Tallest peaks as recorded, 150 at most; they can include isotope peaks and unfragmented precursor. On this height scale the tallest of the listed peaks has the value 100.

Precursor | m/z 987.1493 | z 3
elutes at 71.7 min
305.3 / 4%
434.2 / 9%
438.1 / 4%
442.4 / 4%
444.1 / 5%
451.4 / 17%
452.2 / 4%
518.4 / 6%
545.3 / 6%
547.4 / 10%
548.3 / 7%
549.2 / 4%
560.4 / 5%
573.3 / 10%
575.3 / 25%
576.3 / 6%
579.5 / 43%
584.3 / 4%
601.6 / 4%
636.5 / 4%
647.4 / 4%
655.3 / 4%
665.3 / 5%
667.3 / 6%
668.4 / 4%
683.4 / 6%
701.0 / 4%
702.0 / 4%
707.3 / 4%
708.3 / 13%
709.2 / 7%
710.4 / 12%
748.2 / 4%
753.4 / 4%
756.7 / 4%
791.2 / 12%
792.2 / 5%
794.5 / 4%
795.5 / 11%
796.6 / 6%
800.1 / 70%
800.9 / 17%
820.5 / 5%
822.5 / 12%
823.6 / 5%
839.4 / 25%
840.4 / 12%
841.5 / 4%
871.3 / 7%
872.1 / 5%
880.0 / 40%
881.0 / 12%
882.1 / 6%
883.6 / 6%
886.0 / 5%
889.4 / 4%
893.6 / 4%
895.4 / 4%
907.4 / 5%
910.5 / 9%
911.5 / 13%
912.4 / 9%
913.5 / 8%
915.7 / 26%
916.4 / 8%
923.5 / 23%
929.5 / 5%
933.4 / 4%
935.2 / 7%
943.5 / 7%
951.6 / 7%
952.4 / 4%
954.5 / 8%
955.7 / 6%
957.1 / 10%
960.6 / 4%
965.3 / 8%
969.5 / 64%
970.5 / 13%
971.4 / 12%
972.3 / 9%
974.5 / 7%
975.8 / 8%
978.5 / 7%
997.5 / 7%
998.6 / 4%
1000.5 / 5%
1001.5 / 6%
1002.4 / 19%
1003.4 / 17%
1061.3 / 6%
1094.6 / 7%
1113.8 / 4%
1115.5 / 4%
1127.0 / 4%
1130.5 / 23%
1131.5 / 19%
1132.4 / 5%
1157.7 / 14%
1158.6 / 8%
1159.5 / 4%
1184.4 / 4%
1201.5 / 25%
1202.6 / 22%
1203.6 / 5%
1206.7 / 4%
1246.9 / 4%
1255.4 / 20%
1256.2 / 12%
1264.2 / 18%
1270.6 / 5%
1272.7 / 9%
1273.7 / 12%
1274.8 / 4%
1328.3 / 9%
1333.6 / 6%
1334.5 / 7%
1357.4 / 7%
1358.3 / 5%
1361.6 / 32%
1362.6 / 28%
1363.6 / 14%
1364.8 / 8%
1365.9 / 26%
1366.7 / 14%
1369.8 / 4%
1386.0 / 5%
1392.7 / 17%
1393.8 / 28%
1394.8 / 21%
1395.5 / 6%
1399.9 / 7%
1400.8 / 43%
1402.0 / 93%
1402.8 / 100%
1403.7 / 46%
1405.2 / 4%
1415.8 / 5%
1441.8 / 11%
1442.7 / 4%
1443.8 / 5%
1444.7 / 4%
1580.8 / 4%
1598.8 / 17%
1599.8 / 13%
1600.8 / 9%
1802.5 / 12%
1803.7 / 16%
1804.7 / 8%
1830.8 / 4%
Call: [TMTpro]-ENC[Carbamidomethyl]MYQAC[Carbamidomethyl]PTQDC[Carbamidomethyl]NK[TMTpro]K[TMTpro] (prob. 99%)
Chemical formula: C104[13C]21H202N28[15N]6O39S4 | Theoretical neutral mass: 2958.4278 Da | Error: -0.6 ppm | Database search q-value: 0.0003 | Protein: Replication protein A 70 kDa DNA-binding subunit (RPA1, P27694) | Residues: 474-489 | Precursor neutral mass: 2958.426 Da
Fragment matches: b1 (434.2), y1 (451.4), y1 13C (452.2), y4++ (579.5), b3 (708.3), b3 13C (709.2), y8-H2O++ (791.2), y8++ (800.1), b4 (839.4), b4 13C (840.4), y9++ (880.0), y2 (883.6), y10++ (915.7), b5 (1002.4), b6 (1130.5), b6 13C (1131.5), y4 (1157.7), y4 13C (1158.6), b7 (1201.5), b7 13C (1202.6), y14++ (1206.7), b15++ or y15-NH3++ (1255.4), y5 (1272.7), b8 (1361.6), b8 13C (1362.6), y6 (1400.8), y8 (1598.8), y8 13C (1599.8)

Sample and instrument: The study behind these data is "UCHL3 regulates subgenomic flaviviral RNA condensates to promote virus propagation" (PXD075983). The sample analysed here came from Homo sapiens. Experimental condition: strain: HEK293; material: streptavidin pulldown of cell lysate; extract: biotinylated proteins (BASU proximity labelling, streptavidin enrichment); mixed conditions: ZIKV sfRNA-BoxB or control RNA motif, Zika virus or mock infection. The enzyme used for digestion was trypsin. Setup: Q Exactive HF, CID. Low-resolution MS/MS; allow 0.5 m/z on fragment masses.